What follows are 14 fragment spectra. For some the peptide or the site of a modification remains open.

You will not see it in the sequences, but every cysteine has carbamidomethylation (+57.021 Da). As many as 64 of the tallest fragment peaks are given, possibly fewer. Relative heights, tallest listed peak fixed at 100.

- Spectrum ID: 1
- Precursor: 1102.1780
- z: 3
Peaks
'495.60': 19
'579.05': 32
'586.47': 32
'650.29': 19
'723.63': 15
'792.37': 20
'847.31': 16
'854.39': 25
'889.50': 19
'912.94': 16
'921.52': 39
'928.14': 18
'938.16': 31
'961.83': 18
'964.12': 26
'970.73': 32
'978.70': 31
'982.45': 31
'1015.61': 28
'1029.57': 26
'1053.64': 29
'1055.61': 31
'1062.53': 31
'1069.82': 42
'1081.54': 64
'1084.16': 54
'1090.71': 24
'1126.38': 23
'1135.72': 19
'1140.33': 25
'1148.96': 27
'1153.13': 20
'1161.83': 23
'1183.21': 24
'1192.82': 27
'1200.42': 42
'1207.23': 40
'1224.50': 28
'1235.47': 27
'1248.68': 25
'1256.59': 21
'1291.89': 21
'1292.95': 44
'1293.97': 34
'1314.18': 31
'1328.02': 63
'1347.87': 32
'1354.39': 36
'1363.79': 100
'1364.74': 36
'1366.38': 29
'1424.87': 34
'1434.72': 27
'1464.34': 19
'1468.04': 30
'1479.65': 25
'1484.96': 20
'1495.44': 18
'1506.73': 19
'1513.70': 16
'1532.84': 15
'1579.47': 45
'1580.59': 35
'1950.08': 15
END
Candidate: YDPSENEDLHVLVEAETQEALEAAAGM[+15.9949]VEK isolated at M+1
ID confidence: fair
Could also be: YDPSENEDLHVLVEAETQ[+0.9840]EALEAAAGM[+15.9949]VEK - speculative
The extra dalton could be deamidation or an isotope peak.
Marked peaks for the first candidate: y5 579.05 | y6 650.29 | y8 792.37 | y9 921.52 | y23^2+ 1235.47 | y28^2+ 1513.70 | b10 1200.42 | b20^2+ 1135.72 | b22^2+ 1256.59 | b23^2+ 1291.89 | b24^2+ 1328.02 | b29^2+ 1579.47 | b15-H2O^2+ 847.31 | b20-H2O^2+ 1126.38 | b21-H2O^2+ 1183.21

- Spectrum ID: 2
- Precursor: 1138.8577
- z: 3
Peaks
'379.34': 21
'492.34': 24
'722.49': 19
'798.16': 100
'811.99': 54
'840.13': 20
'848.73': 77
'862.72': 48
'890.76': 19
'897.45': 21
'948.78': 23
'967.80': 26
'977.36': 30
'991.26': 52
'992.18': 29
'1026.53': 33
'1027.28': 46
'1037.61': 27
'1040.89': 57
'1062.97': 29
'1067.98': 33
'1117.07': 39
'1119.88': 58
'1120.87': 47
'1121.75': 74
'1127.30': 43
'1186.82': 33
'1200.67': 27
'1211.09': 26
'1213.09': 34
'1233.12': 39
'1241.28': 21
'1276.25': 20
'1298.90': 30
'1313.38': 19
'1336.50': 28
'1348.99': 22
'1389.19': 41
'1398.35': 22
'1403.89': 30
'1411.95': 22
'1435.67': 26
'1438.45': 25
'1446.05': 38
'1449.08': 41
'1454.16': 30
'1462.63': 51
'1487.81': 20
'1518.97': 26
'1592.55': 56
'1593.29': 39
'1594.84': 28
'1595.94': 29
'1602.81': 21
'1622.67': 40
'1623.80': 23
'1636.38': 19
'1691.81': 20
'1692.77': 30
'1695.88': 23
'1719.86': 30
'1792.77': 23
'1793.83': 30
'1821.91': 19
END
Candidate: [+27.9949]-ADDSGFQSNNLWVGSLTPETTESDLTELFGR
ID confidence: speculative
Could also be: ADDSGFQSNNLWVGSLTPET[+27.9949]TESDLTELFGR - speculative; ADDSGFQSNNLWVGSLTPETT[+27.9949]ESDLTELFGR - speculative; ADDSGFQS[+27.9949]NNLWVGSLTPETTESDLTELFGR - speculative
Too few site-determining ions to place the modification firmly.
Marked peaks for the first candidate: y3 379.34 | y4 492.34 | y6 722.49 | y9 1037.61 | y14 1594.84 | y14^2+ 798.16 | y15 1695.88 | y15^2+ 848.73 | y17^2+ 948.78 | y18^2+ 977.36 | y19^2+ 1026.53 | y20^2+ 1119.88 | b13 1462.63 | b16 1719.86 | b28^2+ 1518.97 | b29^2+ 1592.55 | y22^2+ or b23^2+ 1233.12 | y14 13C 1595.94

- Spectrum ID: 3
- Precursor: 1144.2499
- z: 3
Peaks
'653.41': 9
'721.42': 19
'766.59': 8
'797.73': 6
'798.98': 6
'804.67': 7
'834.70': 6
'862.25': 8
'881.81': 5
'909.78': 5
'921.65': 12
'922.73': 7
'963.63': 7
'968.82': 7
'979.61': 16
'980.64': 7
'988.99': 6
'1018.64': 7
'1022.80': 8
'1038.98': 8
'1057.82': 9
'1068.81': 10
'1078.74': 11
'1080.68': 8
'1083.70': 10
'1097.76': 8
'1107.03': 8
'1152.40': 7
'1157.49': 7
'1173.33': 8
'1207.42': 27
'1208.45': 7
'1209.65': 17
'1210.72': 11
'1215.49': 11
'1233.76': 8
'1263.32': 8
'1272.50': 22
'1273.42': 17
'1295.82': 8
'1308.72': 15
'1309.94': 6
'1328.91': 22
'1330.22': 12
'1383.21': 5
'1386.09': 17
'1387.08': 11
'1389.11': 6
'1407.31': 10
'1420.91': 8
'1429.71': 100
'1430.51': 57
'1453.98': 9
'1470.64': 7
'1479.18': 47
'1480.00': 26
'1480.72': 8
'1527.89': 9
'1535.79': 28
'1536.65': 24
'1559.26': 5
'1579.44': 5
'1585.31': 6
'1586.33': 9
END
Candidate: CTVLVSNLN[+0.9840]ADSIDEDKLFNLFSLYGNIVR
ID confidence: speculative
Could also be: CTVLVSNLNADSIDEDKLFN[+0.9840]LFSLYGNIVR - speculative; CTVLVSN[+0.9840]LNADSIDEDKLFNLFSLYGNIVR - speculative
Marked peaks for the first candidate: y6 721.42 | y7 834.70 | y8 921.65 | y11 1295.82 | y18^2+ 1078.74 | y21^2+ 1215.49 | y25^2+ 1429.71 | y26^2+ 1479.18 | y27^2+ 1535.79 | y28^2+ 1585.31 | b28^2+ 1579.44 | y25-H2O^2+ 1420.91 | b21-H2O^2+ 1173.33 | y9 or b19^2+ 1068.81 | y8 13C 922.73

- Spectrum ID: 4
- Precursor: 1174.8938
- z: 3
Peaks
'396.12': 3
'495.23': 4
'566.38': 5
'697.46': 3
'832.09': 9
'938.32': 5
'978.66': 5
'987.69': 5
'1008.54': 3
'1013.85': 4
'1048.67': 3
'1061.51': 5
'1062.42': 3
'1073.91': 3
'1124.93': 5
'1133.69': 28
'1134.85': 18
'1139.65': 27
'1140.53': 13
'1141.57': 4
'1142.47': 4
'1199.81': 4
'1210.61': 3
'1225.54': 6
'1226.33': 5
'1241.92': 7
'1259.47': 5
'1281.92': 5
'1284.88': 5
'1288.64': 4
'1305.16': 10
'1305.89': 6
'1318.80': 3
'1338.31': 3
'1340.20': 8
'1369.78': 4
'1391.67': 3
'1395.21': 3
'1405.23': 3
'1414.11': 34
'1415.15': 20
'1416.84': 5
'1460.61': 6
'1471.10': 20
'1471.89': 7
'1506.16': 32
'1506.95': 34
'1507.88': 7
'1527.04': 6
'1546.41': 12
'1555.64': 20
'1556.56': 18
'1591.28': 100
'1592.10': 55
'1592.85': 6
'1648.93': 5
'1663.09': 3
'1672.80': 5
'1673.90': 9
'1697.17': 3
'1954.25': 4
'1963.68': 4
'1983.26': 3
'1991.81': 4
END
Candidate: [+42.0106]-HYAVAIGCEIVFFVPDREEDFASYTEFLR
ID confidence: tentative
Marked peaks: y9 1133.69 | y12 1506.95 | y13^2+ 832.09 | y16^2+ 987.69 | y23^2+ 1414.11 | y25^2+ 1506.16 | y26^2+ 1555.64 | b6 697.46 | b14 1648.93 | y26-H2O^2+ 1546.41 | b3-H2O 396.12 | b4-H2O 495.23 | b5-H2O 566.38 | b25-H2O^2+ 1471.10 | y12 13C 1507.88

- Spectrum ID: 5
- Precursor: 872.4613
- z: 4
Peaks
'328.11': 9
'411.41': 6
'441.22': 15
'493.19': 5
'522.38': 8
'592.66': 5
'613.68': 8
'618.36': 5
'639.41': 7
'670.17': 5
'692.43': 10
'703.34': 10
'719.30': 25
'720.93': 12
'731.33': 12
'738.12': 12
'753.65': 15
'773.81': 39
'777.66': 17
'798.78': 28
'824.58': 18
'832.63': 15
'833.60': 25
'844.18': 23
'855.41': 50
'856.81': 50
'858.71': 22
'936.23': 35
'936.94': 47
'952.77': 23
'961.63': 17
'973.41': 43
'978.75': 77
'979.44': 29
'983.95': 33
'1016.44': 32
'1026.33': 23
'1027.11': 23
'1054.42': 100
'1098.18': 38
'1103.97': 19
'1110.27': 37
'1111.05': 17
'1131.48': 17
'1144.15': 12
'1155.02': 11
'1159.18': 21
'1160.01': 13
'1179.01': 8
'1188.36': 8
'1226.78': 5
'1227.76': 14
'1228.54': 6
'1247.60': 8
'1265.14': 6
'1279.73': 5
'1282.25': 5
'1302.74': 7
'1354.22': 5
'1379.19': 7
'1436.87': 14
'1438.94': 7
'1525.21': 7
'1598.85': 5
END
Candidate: not identified

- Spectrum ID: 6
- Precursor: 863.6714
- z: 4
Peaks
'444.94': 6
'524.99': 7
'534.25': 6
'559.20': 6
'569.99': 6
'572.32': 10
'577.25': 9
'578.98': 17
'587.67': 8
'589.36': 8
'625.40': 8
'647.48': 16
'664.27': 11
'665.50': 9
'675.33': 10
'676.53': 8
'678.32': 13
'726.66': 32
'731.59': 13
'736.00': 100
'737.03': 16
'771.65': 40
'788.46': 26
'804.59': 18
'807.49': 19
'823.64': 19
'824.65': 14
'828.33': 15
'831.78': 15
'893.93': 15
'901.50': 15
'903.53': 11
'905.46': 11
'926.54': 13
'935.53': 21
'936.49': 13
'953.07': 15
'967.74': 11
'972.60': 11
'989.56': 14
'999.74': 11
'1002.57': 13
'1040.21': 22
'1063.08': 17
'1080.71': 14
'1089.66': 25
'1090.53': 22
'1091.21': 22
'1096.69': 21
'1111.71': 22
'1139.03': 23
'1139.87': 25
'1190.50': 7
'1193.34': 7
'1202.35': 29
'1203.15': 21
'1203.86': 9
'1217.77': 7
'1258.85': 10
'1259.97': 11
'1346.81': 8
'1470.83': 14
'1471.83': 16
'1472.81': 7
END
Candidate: FLKNEGDLGTVVDEEEELQKEIQETAEETK isolated at M+1
ID confidence: good
Modified residues: none | Explained intensity: 26% | Bonds covered: 11 of 29 | Residues whose order the peaks leave open: F1-D7, L8-V11, D13-E14, L18-K20, A26-K30
Marked peaks: y5 577.25 | y6 678.32 | y7 807.49 | y8 935.53 | y9^2+ 524.99 | y10^2+ 589.36 | y16^2+ 967.74 | y18^2+ 1089.66 | y18^3+ 726.66 | y19^2+ 1139.03 | b7 804.59 | b17^2+ 953.07 | b21^2+ 1202.35 | y5-H2O 559.20 | b21-H2O^2+ 1193.34 | b22^2+ or y22-H2O^2+ 1258.85 | y8 13C 936.49

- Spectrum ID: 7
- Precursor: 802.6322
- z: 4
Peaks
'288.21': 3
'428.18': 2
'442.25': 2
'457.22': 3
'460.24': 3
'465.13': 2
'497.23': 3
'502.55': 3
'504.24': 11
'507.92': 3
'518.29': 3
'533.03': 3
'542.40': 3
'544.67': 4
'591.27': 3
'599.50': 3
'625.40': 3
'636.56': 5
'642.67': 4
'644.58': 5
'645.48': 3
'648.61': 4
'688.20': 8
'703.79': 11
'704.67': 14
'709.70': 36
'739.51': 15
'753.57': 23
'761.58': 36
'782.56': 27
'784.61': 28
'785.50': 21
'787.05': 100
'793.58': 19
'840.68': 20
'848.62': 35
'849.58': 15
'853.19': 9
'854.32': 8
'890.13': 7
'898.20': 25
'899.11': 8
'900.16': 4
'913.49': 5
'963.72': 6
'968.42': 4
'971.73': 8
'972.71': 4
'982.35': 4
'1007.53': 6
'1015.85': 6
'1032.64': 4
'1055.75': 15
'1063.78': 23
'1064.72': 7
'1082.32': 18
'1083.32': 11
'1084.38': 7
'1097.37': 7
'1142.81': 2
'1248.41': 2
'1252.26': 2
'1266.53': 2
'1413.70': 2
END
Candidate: SRTDM[+15.9949]FNNDPSFVSSPHSTGIPGSMRPLR isolated at M+1
ID confidence: good
Modified residues: oxidation on M5 | Explained intensity: 18% | Bonds covered: 11 of 28 | Residues whose order the peaks leave open: S1-D4, M5-N8, P10-S11, P16-H17, S18-T19, G20-I21, P22-P27, L28-R29
Marked peaks: y2 288.21 | y8 913.49 | y8^2+ 457.22 | y10^2+ 542.40 | y14^2+ 753.57 | y16^2+ 840.68 | y17^2+ 890.13 | y18^2+ 963.72 | y20^2+ 1055.75 | b4 460.24 | b8 982.35 | b9 1097.37 | b17^2+ 968.42 | b4-H2O 442.25 | b20-H2O^2+ or b20-NH3^2+ 1082.32

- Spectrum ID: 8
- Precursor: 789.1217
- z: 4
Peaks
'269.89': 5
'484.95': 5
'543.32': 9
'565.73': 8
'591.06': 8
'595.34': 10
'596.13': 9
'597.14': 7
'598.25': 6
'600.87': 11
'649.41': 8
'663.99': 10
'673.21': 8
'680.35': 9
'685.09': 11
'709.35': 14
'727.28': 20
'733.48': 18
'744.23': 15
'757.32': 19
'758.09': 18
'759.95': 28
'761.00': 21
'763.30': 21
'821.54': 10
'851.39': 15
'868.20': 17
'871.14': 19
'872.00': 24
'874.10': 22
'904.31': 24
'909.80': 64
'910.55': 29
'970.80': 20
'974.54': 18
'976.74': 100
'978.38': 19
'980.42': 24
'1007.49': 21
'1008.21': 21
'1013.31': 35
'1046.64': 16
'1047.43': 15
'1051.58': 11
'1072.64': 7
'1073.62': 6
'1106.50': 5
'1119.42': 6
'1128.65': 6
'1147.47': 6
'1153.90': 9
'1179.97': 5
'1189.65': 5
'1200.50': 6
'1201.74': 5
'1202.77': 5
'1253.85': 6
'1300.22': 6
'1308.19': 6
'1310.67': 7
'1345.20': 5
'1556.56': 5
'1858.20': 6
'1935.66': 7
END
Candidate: unknown

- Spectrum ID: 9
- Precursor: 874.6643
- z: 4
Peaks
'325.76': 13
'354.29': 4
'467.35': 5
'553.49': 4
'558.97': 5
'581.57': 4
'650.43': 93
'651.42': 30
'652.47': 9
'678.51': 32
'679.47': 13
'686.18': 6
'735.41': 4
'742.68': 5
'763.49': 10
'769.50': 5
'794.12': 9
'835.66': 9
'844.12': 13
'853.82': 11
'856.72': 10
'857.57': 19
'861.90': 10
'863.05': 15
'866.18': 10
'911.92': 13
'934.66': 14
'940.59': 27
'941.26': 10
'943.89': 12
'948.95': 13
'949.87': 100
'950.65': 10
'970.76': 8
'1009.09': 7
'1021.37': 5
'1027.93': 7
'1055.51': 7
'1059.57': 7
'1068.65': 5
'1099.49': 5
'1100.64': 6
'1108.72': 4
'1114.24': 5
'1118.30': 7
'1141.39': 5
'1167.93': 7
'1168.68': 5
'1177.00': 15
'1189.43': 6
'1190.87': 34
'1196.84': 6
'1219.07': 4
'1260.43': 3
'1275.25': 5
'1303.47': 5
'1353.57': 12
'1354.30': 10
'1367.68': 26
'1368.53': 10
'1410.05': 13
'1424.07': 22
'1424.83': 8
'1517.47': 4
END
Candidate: GPQTVHDASNQSFQQYGNQYT[+27.9949]PAGQLPPPPSR
ID confidence: speculative
Could also be: GPQTVHDASNQS[+27.9949]FQQYGNQYTPAGQLPPPPSR - speculative; GPQTVHDAS[+27.9949]NQSFQQYGNQYTPAGQLPPPPSR - speculative
Too few site-determining ions to place the modification firmly.
Marked peaks for the first candidate: y5 553.49 | y6 650.43 | y6^2+ 325.76 | y7 763.49 | y11^2+ 558.97 | b7 735.41 | b21^2+ 1190.87 | b24^2+ 1303.47 | b26^2+ 1424.07 | y6 13C 651.42

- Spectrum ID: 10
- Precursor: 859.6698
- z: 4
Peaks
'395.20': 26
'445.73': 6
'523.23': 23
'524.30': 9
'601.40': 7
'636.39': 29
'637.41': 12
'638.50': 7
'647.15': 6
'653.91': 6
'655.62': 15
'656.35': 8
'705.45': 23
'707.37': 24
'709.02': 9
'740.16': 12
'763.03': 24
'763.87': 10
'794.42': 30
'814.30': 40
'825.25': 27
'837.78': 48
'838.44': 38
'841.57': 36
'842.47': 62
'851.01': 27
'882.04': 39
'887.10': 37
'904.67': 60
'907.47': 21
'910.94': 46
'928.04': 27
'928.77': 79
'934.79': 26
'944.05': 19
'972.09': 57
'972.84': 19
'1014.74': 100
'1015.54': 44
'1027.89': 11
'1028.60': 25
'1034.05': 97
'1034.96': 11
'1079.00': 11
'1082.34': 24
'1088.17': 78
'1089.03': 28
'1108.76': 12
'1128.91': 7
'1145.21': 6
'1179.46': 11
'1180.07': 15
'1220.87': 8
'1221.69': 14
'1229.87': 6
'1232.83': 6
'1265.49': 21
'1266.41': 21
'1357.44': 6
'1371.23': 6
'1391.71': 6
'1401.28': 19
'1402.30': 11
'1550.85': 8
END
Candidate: HRN[+0.9840]GDPIVLCFVDFTNPACAATALSALQGYR
ID confidence: good
Modified residues: deamidation on N3 | Precursor mass error: +0.0 ppm | Explained intensity: 28% | Bonds covered: 14 of 30 | Residues whose order the peaks leave open: H1-V8, L9-V12, D13-T15, P17-C19, G29-Y30
Marked peaks: y3 395.20 | y4 523.23 | y5 636.39 | y6 707.37 | y7 794.42 | y8 907.47 | y12 1221.69 | b8^2+ 445.73 | b12^2+ 705.45 | b15^2+ 887.10 | b16^2+ 944.05 | b21^2+ 1179.46 | b22^2+ 1229.87 | b27^3+ 972.09 | b30^3+ 1088.17 | b13^2+ or b20^3+ 763.03 | y4 13C 524.30 | y5 13C 637.41

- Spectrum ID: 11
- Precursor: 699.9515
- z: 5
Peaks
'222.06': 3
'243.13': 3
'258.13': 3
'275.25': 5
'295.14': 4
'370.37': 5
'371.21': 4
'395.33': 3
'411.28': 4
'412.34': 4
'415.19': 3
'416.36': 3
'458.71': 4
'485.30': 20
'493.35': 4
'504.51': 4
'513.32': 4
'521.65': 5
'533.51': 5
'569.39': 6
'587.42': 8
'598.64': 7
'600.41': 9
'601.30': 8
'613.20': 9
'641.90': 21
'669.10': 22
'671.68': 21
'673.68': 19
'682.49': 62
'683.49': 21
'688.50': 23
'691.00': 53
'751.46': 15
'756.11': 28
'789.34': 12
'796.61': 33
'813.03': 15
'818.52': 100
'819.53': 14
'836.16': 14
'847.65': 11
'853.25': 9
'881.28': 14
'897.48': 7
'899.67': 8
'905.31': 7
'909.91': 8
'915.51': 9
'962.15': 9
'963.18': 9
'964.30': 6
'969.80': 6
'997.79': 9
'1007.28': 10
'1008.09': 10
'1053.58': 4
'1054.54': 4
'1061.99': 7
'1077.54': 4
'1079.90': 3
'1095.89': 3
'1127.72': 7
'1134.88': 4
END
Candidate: unknown

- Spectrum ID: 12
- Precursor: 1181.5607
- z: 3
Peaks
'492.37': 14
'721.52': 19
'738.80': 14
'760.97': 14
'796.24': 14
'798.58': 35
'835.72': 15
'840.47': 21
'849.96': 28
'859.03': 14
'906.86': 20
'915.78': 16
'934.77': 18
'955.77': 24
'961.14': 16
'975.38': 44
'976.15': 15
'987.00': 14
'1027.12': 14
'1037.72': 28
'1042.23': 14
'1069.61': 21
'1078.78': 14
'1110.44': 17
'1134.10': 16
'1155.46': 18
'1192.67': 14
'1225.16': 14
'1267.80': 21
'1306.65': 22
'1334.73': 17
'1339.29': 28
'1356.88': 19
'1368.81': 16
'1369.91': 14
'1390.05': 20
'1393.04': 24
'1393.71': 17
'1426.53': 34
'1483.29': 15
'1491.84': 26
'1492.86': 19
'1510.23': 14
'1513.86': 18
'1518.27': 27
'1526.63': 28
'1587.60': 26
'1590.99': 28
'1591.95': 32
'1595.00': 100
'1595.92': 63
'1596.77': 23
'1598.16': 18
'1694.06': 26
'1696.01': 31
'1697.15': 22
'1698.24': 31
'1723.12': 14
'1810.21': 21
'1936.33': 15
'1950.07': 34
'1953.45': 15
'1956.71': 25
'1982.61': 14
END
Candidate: RADDSGFQSNNLWVGSLTPETTESDLTELFGR
ID confidence: good
Modified residues: none | Precursor mass error: +0.2 ppm | Explained intensity: 42% | Bonds covered: 11 of 31 | Residues whose order the peaks leave open: A2-N11, L12-W13, G15-L17, P19-E20, T22-E23, S24-D25, L26-E28, L29-R32
Marked peaks: y4 492.37 | y7 835.72 | y9 1037.72 | y11 1267.80 | y12 1368.81 | y14 1595.00 | y15 1696.01 | y31^2+ 1694.06 | b11 1192.67 | b13 1491.84 | b14 1590.99 | b14^2+ 796.24 | b18^2+ 975.38 | b28^2+ 1526.63 | y29-H2O^2+ 1591.95 | b16-H2O^2+ 859.03 | b17-H2O^2+ 915.78 | a7 721.52 | y12 13C 1369.91 | b13 13C 1492.86 | y14 13C 1595.92 | y15 13C 1697.15

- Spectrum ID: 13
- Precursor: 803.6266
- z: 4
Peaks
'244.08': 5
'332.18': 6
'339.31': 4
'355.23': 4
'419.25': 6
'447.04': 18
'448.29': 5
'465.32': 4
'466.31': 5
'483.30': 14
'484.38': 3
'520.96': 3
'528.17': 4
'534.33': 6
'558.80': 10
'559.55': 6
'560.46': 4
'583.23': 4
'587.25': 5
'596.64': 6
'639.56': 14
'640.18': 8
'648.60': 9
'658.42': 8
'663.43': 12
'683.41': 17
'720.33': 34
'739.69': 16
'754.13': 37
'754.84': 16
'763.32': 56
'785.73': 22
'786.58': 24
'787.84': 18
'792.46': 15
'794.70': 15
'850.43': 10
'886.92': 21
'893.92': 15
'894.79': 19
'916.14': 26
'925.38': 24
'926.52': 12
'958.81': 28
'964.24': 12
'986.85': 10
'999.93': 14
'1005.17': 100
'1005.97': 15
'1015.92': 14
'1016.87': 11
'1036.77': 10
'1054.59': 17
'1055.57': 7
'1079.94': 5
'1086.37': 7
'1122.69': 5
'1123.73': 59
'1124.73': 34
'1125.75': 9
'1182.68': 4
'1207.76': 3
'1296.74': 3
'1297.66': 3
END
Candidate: M[+15.9949]RLEKEIETYHNLLEGGQEDFES[+27.9949]SGAGK
ID confidence: fair
Could also be: M[+15.9949]RLEKEIETYHNLLEGGQEDFESS[+27.9949]GAGK - speculative
Too few site-determining ions to place the modification firmly.
Marked peaks for the first candidate: y5 419.25 | y6 534.33 | y7 663.43 | y9 925.38 | y10 1054.59 | y11 1182.68 | b14^2+ 893.92 | b15^2+ 958.81 | b15^3+ 639.56 | b16^2+ 986.85 | b16^3+ 658.42 | b17^2+ 1015.92 | b18^3+ 720.33 | b19^3+ 763.32 | b21^3+ 850.43 | y8-H2O 792.46 | y9 13C 926.52 | y10 13C 1055.57

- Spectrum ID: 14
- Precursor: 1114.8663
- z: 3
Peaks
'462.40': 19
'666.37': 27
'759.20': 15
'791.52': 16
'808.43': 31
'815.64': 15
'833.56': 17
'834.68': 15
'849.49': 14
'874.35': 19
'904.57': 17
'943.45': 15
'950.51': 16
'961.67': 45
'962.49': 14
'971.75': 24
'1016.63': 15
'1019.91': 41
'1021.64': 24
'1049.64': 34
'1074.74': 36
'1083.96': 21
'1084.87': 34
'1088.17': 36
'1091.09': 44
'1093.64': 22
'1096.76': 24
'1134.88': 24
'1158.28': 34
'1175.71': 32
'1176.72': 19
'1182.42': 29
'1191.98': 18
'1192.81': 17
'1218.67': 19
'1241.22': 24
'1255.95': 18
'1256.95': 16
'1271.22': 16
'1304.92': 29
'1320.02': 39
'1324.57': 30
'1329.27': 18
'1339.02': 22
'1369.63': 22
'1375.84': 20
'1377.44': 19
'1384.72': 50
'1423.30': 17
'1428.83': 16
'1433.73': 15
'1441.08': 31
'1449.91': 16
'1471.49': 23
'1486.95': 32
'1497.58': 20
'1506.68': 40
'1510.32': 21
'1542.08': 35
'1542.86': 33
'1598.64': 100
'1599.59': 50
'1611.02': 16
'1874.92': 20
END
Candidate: QVLDNLTMEKSDLEMQYETLQEELMALK
ID confidence: good
Modified residues: none | Precursor mass error: -9.3 ppm | Explained intensity: 43% | Bonds covered: 12 of 27 | Residues whose order the peaks leave open: Q1-M15, Q16-Y17
Marked peaks: y4 462.40 | y7 833.56 | y8 961.67 | y9 1074.74 | y10 1175.71 | y11 1304.92 | b15^2+ 874.35 | b17^2+ 1019.91 | b18^2+ 1084.87 | b20^2+ 1191.98 | b21^2+ 1255.95 | b22^2+ 1320.02 | b23^2+ 1384.72 | b24^2+ 1441.08 | b25^2+ 1506.68 | b26^2+ 1542.08 | b27^2+ 1598.64 | y7-H2O 815.64 | y12-H2O 1449.91 | y21-H2O^2+ 1271.22 | b23-H2O^2+ 1375.84 | a9 1016.63 | y8 13C 962.49 | y10 13C 1176.72

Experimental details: The sample originates from Arabidopsis thaliana. For digestion, trypsin was used. Recorded on LTQ Orbitrap Velos. Expect fragment mass errors of up to 0.5 m/z.